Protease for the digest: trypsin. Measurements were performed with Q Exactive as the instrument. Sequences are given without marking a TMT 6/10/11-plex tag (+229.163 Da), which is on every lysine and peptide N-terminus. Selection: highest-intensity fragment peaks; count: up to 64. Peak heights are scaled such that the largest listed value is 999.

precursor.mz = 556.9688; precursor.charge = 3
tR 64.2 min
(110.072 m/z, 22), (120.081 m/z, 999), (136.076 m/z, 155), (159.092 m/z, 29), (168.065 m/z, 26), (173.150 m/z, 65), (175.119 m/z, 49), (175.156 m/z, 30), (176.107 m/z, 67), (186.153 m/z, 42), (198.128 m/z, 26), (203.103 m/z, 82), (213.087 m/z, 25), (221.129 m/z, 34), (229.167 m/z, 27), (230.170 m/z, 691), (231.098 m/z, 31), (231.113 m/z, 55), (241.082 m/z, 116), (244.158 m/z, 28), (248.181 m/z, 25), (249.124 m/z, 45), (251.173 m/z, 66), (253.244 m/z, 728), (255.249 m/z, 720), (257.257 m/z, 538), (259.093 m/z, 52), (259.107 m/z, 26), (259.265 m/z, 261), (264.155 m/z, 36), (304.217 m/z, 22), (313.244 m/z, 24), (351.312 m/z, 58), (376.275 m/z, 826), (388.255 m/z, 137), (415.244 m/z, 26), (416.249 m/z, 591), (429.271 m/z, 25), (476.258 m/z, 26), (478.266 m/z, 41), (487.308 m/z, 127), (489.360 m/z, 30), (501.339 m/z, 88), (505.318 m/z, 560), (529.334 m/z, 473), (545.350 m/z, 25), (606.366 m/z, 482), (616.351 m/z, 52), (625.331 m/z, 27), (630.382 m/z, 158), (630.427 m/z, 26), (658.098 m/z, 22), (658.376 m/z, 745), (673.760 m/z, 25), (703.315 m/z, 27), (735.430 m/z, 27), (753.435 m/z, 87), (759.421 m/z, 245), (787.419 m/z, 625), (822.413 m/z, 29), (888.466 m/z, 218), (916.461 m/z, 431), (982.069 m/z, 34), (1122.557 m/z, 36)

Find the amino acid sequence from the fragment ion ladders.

The neutral mass is 1667.885 Da for the 3+ precursor at m/z 556.9688.

We read the y series from the C-terminus, starting from water plus a proton (19.018):
y1 376.275: +357.257 = K(+229.16)
y2 505.318: +129.043 = E
y3 606.366: +101.048 = T
y4 753.435: +147.069 = F
End of the y ladder to MH+: 915.46 = an unassigned stretch

b-ion series, N-terminus onward, starting at 1.007 (a proton):
b1 416.249: +415.242 = W with the terminal +229.16
b2 529.334: +113.085 = L/I
b3 658.376: +129.042 = E
b4 787.419: +129.043 = E
b5 916.461: +129.042 = E

The match is the peptide WLEEEFTEK. Its calculated mass is 1667.881 Da. The ladders do not distinguish L from I.

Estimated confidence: 0.99
Interpreted peaks: 376.28 [y(1)] | 505.32 [y(2)] | 606.37 [y(3)] | 753.44 [y(4)] | 416.25 [b(1)] | 529.33 [b(2)] | 658.38 [b(3)] | 787.42 [b(4)] | 916.46 [b(5)] | 487.31 [y(2)-H2O] | 244.16 [y(2)-H2O++] | 735.43 [y(4)-H2O] | 1122.56 [y(7)-H2O] | 388.26 [a(1)] | 501.34 [a(2)] | 630.38 [a(3)] | 759.42 [a(4)] | 888.47 [a(5)] | 203.10 [int(TE-CO)] | 213.09 [int(TE-H2O)] | 221.13 [int(FT-CO)] | 231.10 [int(TE)] | 231.11 [int(FT-H2O)] | 241.08 [int(EE-H2O)] | 249.12 [int(FT)] | 259.09 [int(EE)] | 120.08 [immonium F] | 159.09 [immonium W] | 230.17 [cleaved tag]